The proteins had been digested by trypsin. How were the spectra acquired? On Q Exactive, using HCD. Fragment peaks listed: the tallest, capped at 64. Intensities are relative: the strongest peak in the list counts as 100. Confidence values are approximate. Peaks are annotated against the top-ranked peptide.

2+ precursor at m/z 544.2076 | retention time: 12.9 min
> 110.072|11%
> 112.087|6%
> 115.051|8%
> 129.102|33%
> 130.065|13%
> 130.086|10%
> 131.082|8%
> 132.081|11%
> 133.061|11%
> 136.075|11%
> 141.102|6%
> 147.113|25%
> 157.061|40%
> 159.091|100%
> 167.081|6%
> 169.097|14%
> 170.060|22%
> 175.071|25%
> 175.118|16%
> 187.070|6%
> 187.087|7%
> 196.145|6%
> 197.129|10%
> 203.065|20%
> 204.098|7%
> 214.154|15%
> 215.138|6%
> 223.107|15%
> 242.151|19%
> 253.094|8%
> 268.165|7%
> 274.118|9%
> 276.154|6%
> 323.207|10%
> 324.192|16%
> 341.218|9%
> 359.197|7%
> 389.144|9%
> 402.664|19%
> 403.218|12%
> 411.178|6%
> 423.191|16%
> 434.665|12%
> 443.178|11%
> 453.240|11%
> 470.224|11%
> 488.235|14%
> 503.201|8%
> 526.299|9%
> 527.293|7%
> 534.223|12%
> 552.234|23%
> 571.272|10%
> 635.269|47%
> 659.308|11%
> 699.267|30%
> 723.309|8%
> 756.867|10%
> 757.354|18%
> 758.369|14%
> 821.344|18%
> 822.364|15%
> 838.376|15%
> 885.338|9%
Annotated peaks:
- 147.11: y1 +K
- 276.15: y2 +E
- 423.19: y3 +M[Oxidation]
- 552.23: y4 +E
- 699.27: y5 +M[Oxidation]
- 885.34: y6 +W
- 443.18: y6 2+
- 203.07: b2 +SD
- 389.14: b3 +W
- 129.10: y1-H2O
- 130.09: y1-NH3
- 488.24: y4-CH4SO
- 534.22: y4-H2O
- 635.27: y5-CH4SO
- 821.34: y6-CH4SO
- 411.18: y6-CH4SO 2+
- 434.67: y6-NH3 2+
- 175.07: a2
- 159.09: immonium W
Hits:
- SDWM[Oxidation]EM[Oxidation]EK: 99%
Mass error: +0.8 ppm | Intensity explained: 45% | Bond coverage: 6 of 7